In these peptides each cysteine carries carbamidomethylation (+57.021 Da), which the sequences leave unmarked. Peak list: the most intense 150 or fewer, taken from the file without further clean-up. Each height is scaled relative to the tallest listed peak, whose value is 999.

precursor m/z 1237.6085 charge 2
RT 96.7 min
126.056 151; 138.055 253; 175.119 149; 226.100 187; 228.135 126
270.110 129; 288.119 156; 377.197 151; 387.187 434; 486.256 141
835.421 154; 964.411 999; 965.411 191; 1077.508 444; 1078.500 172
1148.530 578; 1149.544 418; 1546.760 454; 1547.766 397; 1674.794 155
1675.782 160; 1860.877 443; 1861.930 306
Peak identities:
| m/z | ion |
|---|---|
| 175.119 | y1+ |
| 377.197 | y3+ |
| 964.411 | y9+ |
| 1077.508 | y10+ |
| 1148.530 | y11+ |
| 1546.760 | y15+ |
| 1674.794 | y16+ |
| 1860.877 | y17+ |
| 288.119 | b3+ |
| 387.187 | b4+ |
| 486.256 | b5+ |
| 270.110 | b3-H2O+ |
| 228.135 | VQ internal |
| 965.411 | y9+ 13C |
| 1547.766 | y15+ 13C |
Sequence: DTAVVQWQGDLLAIGATENDMAR
Estimated confidence: firm
Formula: C105H168N30O37S
Calculated mass: 2473.1907 Da
Precursor error: +4.7 ppm
Cleavages seen: 11 of 22
Observed mass: 2473.202 Da
Order not shown by the fragments: D1-A3, G9-L12, G15-D20, M21-A22

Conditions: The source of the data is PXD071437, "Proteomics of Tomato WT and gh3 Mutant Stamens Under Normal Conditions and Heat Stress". Sample source (organism): Solanum lycopersicum. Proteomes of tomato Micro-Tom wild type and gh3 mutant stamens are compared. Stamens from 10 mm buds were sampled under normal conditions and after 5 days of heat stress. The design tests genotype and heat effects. The sample: strain: Micro-Tom; material: stamens from 10 mm floral buds. enzyme=trypsin. Note that the instrument was Q Exactive.